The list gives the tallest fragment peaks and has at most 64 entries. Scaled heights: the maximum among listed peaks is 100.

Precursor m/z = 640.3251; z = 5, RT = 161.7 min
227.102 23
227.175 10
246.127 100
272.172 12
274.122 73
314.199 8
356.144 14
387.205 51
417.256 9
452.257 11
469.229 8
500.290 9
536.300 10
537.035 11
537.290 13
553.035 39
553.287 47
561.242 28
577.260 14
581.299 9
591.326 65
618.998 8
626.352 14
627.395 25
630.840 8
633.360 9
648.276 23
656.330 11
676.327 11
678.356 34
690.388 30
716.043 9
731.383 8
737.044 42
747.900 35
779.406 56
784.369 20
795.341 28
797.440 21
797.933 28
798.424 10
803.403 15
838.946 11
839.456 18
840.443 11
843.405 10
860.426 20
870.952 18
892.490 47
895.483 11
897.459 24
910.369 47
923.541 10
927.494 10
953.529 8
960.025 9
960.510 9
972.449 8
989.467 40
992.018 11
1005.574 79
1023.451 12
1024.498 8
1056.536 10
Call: KLNFNGEGEPEELM(ox)VDNWRPAQPLKNR (near certain, 99%)
Modifications: oxidation on M14 | Precursor mass error: +5.2 ppm | Order not fixed by the main ion series: K1-E7, W18-R19, P20-Q22, P23-L24, K25-R27
Ion assignments: y3 +KNR at 417.256, y5 +PL at 627.395, y5++ at 314.199, y8 +PAQ at 923.541, y10++ +WR at 633.360, y11++ +N at 690.388, y12++ +D at 747.900, y13++ +V at 797.440, y14++ +M(ox) at 870.952, y15++ +L at 927.494, y16++ +E at 992.018, y17++ +E at 1056.536, y18+++ +P at 737.044, b7 at 803.403, b8 +G at 860.426, b9 +E at 989.467, b8-NH3 at 843.405, b9-NH3 at 972.449, EPE internal at 356.144, PEEL internal at 469.229

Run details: The biological material was derived from Homo sapiens. Experimental condition: material: peripheral blood mononuclear cell nuclear extract; treatment: none (nuclear proteome); extract: nuclear extract, FASP digest; method: label-free, UPS2 spike-in. Protease used: trypsin. Peptides were fragmented with HCD.